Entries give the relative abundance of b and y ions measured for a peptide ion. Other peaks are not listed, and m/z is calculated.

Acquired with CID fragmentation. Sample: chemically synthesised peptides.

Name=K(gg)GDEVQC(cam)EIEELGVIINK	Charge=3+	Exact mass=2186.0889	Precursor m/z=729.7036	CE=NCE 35
#mz  I  annotation
244.166  3.0  y4 2+
261.156  10.0  y2
300.167  1.0  b2
374.240  23.0  y3
386.185  1.0  b6 2+
415.194  2.0  b3
443.274  2.0  y8 2+
466.201  2.0  b7 2+
487.324  35.0  y4
507.795  2.0  y9 2+
530.722  6.0  b8 2+
544.236  4.0  b4
564.337  4.0  y10 2+
586.392  22.0  y5
587.264  23.0  b9 2+
628.858  4.0  y11 2+
643.414  100.0  y6
651.785  15.0  b10 2+
708.874  9.0  y12 2+
716.306  20.0  b11 2+
756.498  17.0  y7
771.363  11.0  b6
772.849  91.0  b12 2+
801.359  16.0  b13 2+
822.437  2.0  y14 2+
850.893  28.0  b14 2+
885.540  17.0  y8
886.959  6.0  y15 2+
907.435  26.0  b15 2+
931.394  5.0  b7
944.472  2.0  y16 2+
963.977  39.0  b16 2+
972.983  6.0  y17 2+
1014.583  17.0  y9
1020.999  23.0  b17 2+
1060.436  5.0  b8
1127.667  3.0  y10
1173.521  6.0  b9
1302.563  1.0  b10

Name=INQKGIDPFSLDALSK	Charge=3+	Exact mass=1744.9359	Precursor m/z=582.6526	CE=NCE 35
#mz  I  annotation
228.134  10.0  b2
234.145  4.0  y2
242.648  2.0  b4 2+
323.692  1.0  y6 2+
327.700  3.0  b6 2+
347.229  3.0  y3
356.193  3.0  b3
367.208  5.0  y7 2+
385.214  31.0  b7 2+
418.266  9.0  y4
433.740  9.0  b8 2+
440.742  3.0  y8 2+
484.288  6.0  b4
489.269  89.0  y9 2+
507.274  36.0  b9 2+
533.293  26.0  y5
541.309  5.0  b5
546.782  31.0  y10 2+
550.790  25.0  b10 2+
603.324  2.0  y11 2+
607.332  6.0  b11 2+
631.835  5.0  y12 2+
646.377  31.0  y6
654.393  18.0  b6
664.846  6.0  b12 2+
695.882  12.0  y13 2+
700.364  6.0  b13 2+
733.409  100.0  y7
756.906  7.0  b14 2+
759.912  60.0  y14 2+
769.420  59.0  b7
800.422  9.0  b15 2+
816.933  36.0  y15 2+
866.473  6.0  b8
880.477  12.0  y8
977.530  26.0  y9
1013.541  2.0  b9
1092.557  3.0  y10

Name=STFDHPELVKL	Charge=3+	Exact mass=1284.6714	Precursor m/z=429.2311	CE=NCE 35
#mz  I  annotation
189.087  9.0  b2
349.726  14.0  y6 2+
418.255  2.0  y7 2+
475.769  8.0  y8 2+
549.303  100.0  y9 2+
577.796  2.0  b10 2+
599.827  4.0  y10 2+

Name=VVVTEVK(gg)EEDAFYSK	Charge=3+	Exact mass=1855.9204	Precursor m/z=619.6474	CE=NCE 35
#mz  I  annotation
199.144  10.0  b2
234.145  1.0  y2
298.213  3.0  b3
397.208  3.0  y3
399.260  1.0  b4
494.717  1.0  y8 2+
528.303  3.0  b5
544.277  3.0  y4
564.301  2.0  b9 2+
627.371  1.0  b6
665.320  5.0  y10 2+
729.841  3.0  y11 2+
730.341  8.0  y6
780.365  18.0  y12 2+
829.899  100.0  y13 2+
859.383  3.0  y7
869.509  1.0  b7
879.433  3.0  y14 2+
988.426  3.0  y8

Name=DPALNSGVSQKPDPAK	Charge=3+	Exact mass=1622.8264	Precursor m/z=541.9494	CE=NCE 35
#mz  I  annotation
213.087  7.0  b2
284.124  26.0  b3
315.203  38.0  y3
397.208  19.0  b4
435.738  6.0  y8 2+
485.272  2.0  y9 2+
511.251  8.0  b5
513.783  10.0  y10 2+
527.282  8.0  y5
549.283  1.0  b11 2+
557.299  16.0  y11 2+
598.283  6.0  b6
614.320  100.0  y12 2+
655.305  50.0  b7
670.862  60.0  y13 2+
706.381  59.0  y14 2+
739.368  2.0  b15 2+
754.373  4.0  b8
754.907  3.0  y15 2+
783.436  1.0  y7
969.464  2.0  b10
1026.558  3.0  y10
1097.559  2.0  b11

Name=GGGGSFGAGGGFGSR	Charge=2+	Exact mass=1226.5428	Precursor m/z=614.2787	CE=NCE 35
#mz  I  annotation
175.119  1.0  y1
229.093  2.0  b4
262.151  3.0  y2
316.125  4.0  b5
319.172  10.0  y3
383.186  1.0  y9 2+
456.720  6.0  y10 2+
463.194  7.0  b6
466.241  10.0  y4
500.236  6.0  y11 2+
520.215  7.0  b7
523.262  13.0  y5
528.747  7.0  y12 2+
557.257  10.0  y13 2+
580.284  24.0  y6
585.768  9.0  y14 2+
591.252  10.0  b8
637.305  100.0  y7
648.274  4.0  b9
705.295  3.0  b10
708.342  41.0  y8
762.317  4.0  b11
765.364  79.0  y9
909.385  4.0  b12
912.432  27.0  y10
966.406  3.0  b13
999.464  5.0  y11
1053.438  3.0  b14

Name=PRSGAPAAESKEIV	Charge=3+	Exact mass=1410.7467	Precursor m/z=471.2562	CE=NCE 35
#mz  I  annotation
231.170  1.1  y2
235.130  1.1  b5 2+
283.656  4.3  b6 2+
319.174  15.1  b7 2+
341.193  6.5  b3
352.695  3.2  y6 2+
354.693  25.8  b8 2+
388.213  7.5  y7 2+
398.215  4.3  b4
419.214  31.2  b9 2+
462.730  26.9  b10 2+
488.308  3.2  y4
526.778  2.1  b11 2+
536.288  31.2  y11 2+
566.305  2.1  b6
575.340  24.7  y5
591.299  30.1  b12 2+
637.342  9.7  b7
647.841  100.0  b13 2+
657.854  2.1  y13 2+
704.383  11.8  y6
708.379  4.3  b8
775.420  5.4  y7
846.457  1.1  y8

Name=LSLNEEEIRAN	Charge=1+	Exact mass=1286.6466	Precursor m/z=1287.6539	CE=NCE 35
#mz  I  annotation
428.250  1.0  b4
473.283  39.0  y4
557.293  3.0  b5
602.326  20.0  y5
686.336  2.0  b6
731.368  43.0  y6
815.378  6.0  b7
860.411  9.0  y7
928.462  6.0  b8
974.454  6.0  y8
1084.563  100.0  b9
1087.538  18.0  y9
1155.600  64.0  b10
1174.570  10.0  y10

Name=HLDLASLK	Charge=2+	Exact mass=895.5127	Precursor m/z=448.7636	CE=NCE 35
#mz  I  annotation
147.113  10.0  y1
251.150  51.0  b2
260.197  5.0  y2
347.229  7.0  y3
366.177  13.0  b3
418.266  4.0  y4
479.261  4.0  b4
531.350  23.0  y5
550.298  10.0  b5
637.330  17.0  b6
646.377  100.0  y6
750.414  18.0  b7
759.461  52.0  y7

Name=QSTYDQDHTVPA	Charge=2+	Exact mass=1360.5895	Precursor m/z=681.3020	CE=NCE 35
#mz  I  annotation
524.283  3.0  y5
588.252  12.0  b10 2+
595.236  5.0  b5
617.273  2.0  y11 2+
636.778  6.0  b11 2+
639.310  2.0  y6
767.368  5.0  y7
838.321  2.0  b7
882.395  4.0  y8
1045.458  2.0  y9
1076.428  1.0  b9
1146.506  4.0  y10
1175.496  100.0  b10

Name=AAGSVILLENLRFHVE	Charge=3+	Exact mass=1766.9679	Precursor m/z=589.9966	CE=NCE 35
#mz  I  annotation
287.135  1.0  b4
386.203  4.0  b5
457.746  2.0  y7 2+
499.287  2.0  b6
522.267  6.0  y8 2+
578.809  5.0  y9 2+
612.372  2.0  b7
635.351  11.0  y10 2+
691.893  25.0  y11 2+
692.901  38.0  b13 2+
725.456  2.0  b8
741.427  21.0  y12 2+
761.430  1.0  b14 2+
784.943  7.0  y13 2+
800.441  2.0  y6
813.454  100.0  y14 2+
848.973  7.0  y15 2+
854.498  2.0  b9

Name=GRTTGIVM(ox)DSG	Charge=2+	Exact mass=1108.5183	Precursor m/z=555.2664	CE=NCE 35
#mz  I  annotation
163.071  1.0  y2
214.130  2.0  b2
278.098  7.0  y3
315.178  3.0  b3
416.225  7.0  b4
416.721  7.0  b8 2+
425.134  38.0  y4
473.247  4.0  b5
474.234  12.0  b9 2+
517.750  100.0  b10 2+
524.202  57.0  y5
586.331  60.0  b6
637.286  2.0  y6
685.399  58.0  b7
694.308  5.0  y7
795.355  3.0  y8
832.435  32.0  b8
896.403  4.0  y9
947.461  9.0  b9